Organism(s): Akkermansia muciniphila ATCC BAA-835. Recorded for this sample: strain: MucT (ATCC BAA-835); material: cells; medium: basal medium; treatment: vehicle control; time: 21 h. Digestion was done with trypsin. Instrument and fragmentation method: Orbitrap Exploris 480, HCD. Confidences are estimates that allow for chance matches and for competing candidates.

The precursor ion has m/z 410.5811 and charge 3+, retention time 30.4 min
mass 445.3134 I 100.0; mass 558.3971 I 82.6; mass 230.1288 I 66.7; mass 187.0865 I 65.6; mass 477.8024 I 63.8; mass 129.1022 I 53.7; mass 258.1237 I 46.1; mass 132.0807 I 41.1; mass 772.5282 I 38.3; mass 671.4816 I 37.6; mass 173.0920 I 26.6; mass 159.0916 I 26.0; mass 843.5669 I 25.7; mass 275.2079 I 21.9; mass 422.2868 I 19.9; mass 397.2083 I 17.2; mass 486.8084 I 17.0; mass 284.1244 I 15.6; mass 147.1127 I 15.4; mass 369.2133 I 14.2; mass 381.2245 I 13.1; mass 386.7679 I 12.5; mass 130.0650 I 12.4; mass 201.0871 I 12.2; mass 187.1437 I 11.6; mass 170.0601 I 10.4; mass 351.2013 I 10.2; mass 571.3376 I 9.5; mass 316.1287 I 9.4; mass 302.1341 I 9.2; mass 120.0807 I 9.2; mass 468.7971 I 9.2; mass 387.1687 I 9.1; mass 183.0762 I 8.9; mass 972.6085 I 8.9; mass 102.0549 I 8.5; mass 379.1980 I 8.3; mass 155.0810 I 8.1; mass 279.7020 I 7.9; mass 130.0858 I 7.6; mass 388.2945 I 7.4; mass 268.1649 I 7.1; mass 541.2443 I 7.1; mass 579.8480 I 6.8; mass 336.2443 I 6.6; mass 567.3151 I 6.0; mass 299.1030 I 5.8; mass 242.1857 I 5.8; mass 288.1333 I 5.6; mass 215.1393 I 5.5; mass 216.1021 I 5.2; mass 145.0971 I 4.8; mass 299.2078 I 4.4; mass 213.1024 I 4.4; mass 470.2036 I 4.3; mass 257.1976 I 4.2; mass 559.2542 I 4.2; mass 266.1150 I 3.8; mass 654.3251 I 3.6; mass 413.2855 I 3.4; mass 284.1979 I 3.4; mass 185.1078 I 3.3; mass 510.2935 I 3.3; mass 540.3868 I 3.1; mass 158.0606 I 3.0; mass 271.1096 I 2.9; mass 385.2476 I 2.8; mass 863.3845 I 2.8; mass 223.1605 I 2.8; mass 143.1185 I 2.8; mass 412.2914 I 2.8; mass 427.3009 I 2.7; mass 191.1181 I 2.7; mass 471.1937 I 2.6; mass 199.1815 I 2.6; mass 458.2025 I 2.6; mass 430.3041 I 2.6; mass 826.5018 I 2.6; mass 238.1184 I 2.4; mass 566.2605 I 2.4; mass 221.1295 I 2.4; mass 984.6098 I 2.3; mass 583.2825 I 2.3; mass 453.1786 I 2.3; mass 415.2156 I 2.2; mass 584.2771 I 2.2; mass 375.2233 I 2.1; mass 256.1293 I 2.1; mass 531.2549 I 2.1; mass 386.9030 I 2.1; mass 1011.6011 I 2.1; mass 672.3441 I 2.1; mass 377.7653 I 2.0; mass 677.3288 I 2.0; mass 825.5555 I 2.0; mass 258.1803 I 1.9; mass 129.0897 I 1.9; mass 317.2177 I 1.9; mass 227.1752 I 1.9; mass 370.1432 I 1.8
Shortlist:
#1 AWEATLLGLKK - near certain, 99%
Mods: none | Elemental formula: C58H96N14O15 | Explained intensity: 74% | Backbone bonds with an ion: 10 of 10 | Precursor neutral mass: 1228.721 Da
What each peak is:
102.0549 → immonium E
129.1022 → y1-H2O
130.0858 → y1-NH3
145.0971 → int AT-CO
147.1127 → y1
155.0810 → int AT-H2O
159.0916 → immonium W
173.0920 → int AT
183.0762 → int EA-H2O
187.1437 → int TL-CO
199.1815 → int LL-CO
201.0871 → int EA
215.1393 → int TL
223.1605 → y4 2+
227.1752 → int LL
230.1288 → a2
242.1857 → int LK
257.1976 → y2-H2O
258.1237 → b2
258.1803 → y2-NH3
275.2079 → y2
279.7020 → y5 2+
284.1244 → int EAT-H2O
284.1979 → int LLG
288.1333 → int WE-CO
299.2078 → int GLK
302.1341 → int EAT
316.1287 → int WE
336.2443 → y6 2+
377.7653 → y7-H2O 2+
385.2476 → int TLLG
386.7679 → y7 2+
386.9030 → y10 3+
387.1687 → b3
388.2945 → y3
412.2914 → int LGLK
413.2855 → y8-H2O 2+
415.2156 → int EATL
422.2868 → y8 2+
427.3009 → y4-H2O
445.3134 → y4
458.2025 → b4
477.8024 → y9-H2O 2+
486.8084 → y9 2+
531.2549 → a5
541.2443 → b5-H2O
558.3971 → y5
559.2542 → b5
571.3376 → y10-NH3 2+
579.8480 → y10 2+
654.3251 → b6-H2O
671.4816 → y6
772.5282 → y7
825.5555 → y8-H2O
843.5669 → y8
972.6085 → y9